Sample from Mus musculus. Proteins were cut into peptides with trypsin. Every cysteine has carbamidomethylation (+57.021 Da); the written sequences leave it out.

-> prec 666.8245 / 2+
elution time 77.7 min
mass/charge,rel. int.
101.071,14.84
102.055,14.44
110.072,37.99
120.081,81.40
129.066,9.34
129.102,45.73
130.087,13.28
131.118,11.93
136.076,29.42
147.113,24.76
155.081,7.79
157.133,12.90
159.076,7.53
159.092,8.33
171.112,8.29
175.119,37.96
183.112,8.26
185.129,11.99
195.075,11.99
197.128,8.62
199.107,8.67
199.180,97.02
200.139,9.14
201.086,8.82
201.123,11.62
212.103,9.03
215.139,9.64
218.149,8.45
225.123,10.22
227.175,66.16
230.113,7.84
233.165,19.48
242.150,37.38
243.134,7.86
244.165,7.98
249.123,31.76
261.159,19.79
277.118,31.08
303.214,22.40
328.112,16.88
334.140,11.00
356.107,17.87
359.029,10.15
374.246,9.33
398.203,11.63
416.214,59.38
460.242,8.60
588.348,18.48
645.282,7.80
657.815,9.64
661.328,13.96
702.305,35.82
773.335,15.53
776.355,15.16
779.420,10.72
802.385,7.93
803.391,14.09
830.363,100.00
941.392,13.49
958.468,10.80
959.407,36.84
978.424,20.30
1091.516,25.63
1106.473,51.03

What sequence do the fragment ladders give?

Precursor at m/z 666.8245 and 2+, hence neutral mass 1331.634 Da.

y series, C-terminal end first, starting from the mass of water plus a proton (19.018):
y1 147.113: +128.095 = K
y(n) 416.214: +269.101 = residues left unassigned
y(n) 645.282: +229.068 = a gap (could be D + N, in either order)
y(n) 702.305: +57.023 = G
y(n) 773.335: +71.030 = A
y(n) 830.363: +57.028 = G
y(n) 959.407: +129.044 = E
y(n) 1106.473: +147.066 = F
End of the y ladder to MH+: 226.17 = maybe L/I + L/I

b series, read from the N-terminus, starting from a proton (1.007):
b2 227.175: +226.168 = maybe L/I + L/I
b3 374.246: +147.071 = F
b(n) 803.391: +429.145 = residues left unassigned

Across the two ladders, b 803.391 to the complement of y 645.282: 115.02 = maybe D
Across the two ladders, b 803.391 to the complement of y 416.214: 114.04 = N

Result: {226.168}FEGAG{115.02}N{269.101}K, incomplete where a mass is shown.

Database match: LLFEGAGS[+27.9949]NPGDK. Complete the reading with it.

The gap of 226.168 is LL, calculated 226.168.
The gap of 115.02 is S[+27.9949], calculated 115.027.
The gap of 269.101 is PGD, calculated 269.101.
Its calculated mass is 1331.636 Da, and the precursor gives 1331.634.

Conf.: 0.90
Explained peaks:
830.363  y9
199.180  a2
120.081  imm. F
227.175  b2
416.214  y4
1106.473  y11
129.102  y1-H2O
959.407  y10
702.305  y7
249.123  int. FE-CO
277.118  int. FE
147.113  y1
261.159  int. LF
233.165  int. LF-CO
773.335  y8
101.071  int. GA-CO
102.055  imm. E
803.391  b8
941.392  y10-H2O
130.087  y1-NH3
398.203  y4-H2O
334.140  int. FEG
657.815  prec-H2O 2+
129.066  int. GA
374.246  b3
212.103  int. NP
645.282  y6
155.081  int. PG